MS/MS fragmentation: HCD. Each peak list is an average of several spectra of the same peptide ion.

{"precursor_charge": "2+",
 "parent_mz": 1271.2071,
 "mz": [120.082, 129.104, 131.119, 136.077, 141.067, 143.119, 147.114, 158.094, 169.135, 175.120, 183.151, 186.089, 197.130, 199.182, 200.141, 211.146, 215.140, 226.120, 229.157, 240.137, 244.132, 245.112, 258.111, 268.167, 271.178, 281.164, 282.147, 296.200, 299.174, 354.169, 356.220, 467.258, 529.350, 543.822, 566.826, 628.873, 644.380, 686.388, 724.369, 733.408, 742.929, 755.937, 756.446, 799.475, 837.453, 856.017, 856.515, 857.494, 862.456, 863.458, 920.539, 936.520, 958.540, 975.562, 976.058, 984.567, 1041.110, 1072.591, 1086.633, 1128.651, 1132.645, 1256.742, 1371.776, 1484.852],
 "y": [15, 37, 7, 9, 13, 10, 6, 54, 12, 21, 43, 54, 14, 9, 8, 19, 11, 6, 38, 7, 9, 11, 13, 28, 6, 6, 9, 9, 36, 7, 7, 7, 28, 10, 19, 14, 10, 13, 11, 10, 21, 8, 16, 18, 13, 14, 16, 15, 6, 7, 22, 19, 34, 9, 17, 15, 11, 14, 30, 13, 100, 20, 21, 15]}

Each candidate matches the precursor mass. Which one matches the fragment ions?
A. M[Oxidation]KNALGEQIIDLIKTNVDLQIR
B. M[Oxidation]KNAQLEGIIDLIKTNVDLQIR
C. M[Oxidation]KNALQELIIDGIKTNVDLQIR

Candidate C. Compare the matched b and y ions: 8 for A, 9 for B and 17 for C.

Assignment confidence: 99%
Identified fragments:
y1 +R	175.12
y4 +LQI	529.35
y5 +D	644.38
y7 +NV	857.49
y8 +T	958.54
y9 +K	1086.63
y11 +GI	1256.74
y11^2	628.87
y12 +D	1371.78
y12^2	686.39
y13 +I	1484.85
y13^2	742.93
y14^2 +I	799.48
y15^2 +L	856.02
y16^2 +E	920.54
y17^2 +Q	984.57
y18^2 +L	1041.11
y1-17	158.09
y2-17	271.18
y17-18^2	975.56
y17-17^2	976.06
internal NAL	299.17
internal ELI	356.22
y15^2 isotope	856.52